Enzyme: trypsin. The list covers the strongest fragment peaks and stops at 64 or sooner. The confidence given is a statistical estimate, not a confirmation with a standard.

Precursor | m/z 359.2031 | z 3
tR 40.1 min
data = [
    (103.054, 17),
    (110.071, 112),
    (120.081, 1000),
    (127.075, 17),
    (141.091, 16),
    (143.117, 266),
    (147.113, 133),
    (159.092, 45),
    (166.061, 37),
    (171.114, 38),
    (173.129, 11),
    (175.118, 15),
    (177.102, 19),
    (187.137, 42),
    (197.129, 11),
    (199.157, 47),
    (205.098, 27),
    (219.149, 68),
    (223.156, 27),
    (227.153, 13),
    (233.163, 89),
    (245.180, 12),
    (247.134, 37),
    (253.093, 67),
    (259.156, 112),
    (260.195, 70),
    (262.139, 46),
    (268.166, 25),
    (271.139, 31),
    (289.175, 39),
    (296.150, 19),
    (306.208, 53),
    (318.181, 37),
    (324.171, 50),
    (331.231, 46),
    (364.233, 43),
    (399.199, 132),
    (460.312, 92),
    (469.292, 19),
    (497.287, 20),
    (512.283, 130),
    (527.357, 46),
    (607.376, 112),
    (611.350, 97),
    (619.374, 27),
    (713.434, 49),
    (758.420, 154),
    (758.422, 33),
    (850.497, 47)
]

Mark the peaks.
120.081: imm(F), 143.117: GI-CO internal, 758.420: y6, 147.113: y1, 399.199: y3, 512.283: y4, 110.071: imm(H), 611.350: y5, 253.093: HD internal, 262.139: y2, 171.114: GI internal, 318.181: b3, 205.098: b2, 497.287: FVLH internal, 177.102: a2

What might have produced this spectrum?
FGIFVLHDK, 0.99

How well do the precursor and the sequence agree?
That is an error of +1.2 ppm, since the calculated m/z is 359.2027.

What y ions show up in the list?
y1, y2, y3, y4, y5 and y6.